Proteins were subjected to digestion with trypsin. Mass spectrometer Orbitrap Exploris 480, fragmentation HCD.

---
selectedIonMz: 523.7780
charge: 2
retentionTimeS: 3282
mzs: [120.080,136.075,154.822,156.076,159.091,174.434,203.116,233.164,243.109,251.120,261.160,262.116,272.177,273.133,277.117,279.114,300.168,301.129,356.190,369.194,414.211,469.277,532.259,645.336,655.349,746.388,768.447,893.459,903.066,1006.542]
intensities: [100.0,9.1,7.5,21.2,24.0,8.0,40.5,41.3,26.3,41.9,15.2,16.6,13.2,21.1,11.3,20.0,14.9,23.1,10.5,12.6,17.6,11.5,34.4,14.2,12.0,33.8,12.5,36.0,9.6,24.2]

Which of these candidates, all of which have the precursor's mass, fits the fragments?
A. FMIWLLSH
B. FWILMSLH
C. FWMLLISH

Option A, FMIWLLSH.

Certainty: 99%
Fragment assignments: 120.08 = F immonium, 156.08 = y1, 159.09 = W immonium, 243.11 = y2, 251.12 = a2, 272.18 = int. IW-CO, 279.11 = b2, 300.17 = int. IW, 356.19 = y3, 469.28 = y4, 655.35 = y5, 768.45 = y6